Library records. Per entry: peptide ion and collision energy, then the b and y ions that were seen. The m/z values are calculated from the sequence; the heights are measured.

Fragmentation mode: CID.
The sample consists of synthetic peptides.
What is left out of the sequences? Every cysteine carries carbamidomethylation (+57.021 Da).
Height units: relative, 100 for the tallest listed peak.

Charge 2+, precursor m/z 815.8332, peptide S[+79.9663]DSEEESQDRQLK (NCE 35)
260.20: 1 = y2
370.06: 1 = b3
388.26: 1 = y3
502.26: 2 = y8 2+
544.36: 33 = y4
566.78: 9 = y9 2+
622.21: 2 = b10 2+
628.15: 2 = b5
631.30: 7 = y10 2+
659.38: 10 = y5
674.82: 100 = y11 2+
686.24: 2 = b11 2+
732.33: 30 = y12 2+
742.78: 3 = b12 2+
787.44: 2 = y6
874.47: 12 = y7
972.28: 2 = b8
1003.52: 5 = y8
1087.31: 4 = b9
1132.56: 3 = y9
1243.41: 1 = b10
1371.47: 1 = b11
1484.55: 4 = b12

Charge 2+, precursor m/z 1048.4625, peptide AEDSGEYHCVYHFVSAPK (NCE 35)
315.20: 1 = y3
402.23: 15 = y4
403.15: 2 = b4
501.30: 8 = y5
524.28: 1 = y9 2+
525.19: 1 = b9 2+
574.72: 2 = b10 2+
589.21: 3 = b6
648.37: 19 = y6
672.83: 6 = y11 2+
724.78: 17 = b12 2+
752.27: 5 = b7
754.36: 18 = y12 2+
785.43: 22 = y7
798.31: 27 = b13 2+
818.88: 7 = y13 2+
847.39: 26 = y14 2+
847.85: 8 = b14 2+
889.33: 25 = b8
890.91: 100 = y15 2+
926.88: 35 = b16 2+
948.49: 86 = y8
975.41: 5 = b17 2+
1012.94: 9 = y17 2+
1148.43: 24 = b10
1207.59: 48 = y10
1311.49: 23 = b11
1344.65: 42 = y11
1448.55: 14 = b12
1507.72: 17 = y12
1595.62: 15 = b13
1636.76: 1 = y13
1693.78: 2 = y14
1694.69: 23 = b14
1781.72: 5 = b15
1852.76: 22 = b16

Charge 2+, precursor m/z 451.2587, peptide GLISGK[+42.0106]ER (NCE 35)
171.11: 9 = b2
175.12: 2 = y1
284.20: 29 = b3
304.16: 5 = y2
366.21: 77 = y6 2+
371.23: 26 = b4
422.75: 5 = y7 2+
428.25: 4 = b5
474.27: 5 = y3
531.29: 41 = y4
598.36: 3 = b6
618.32: 100 = y5
727.40: 3 = b7
731.40: 23 = y6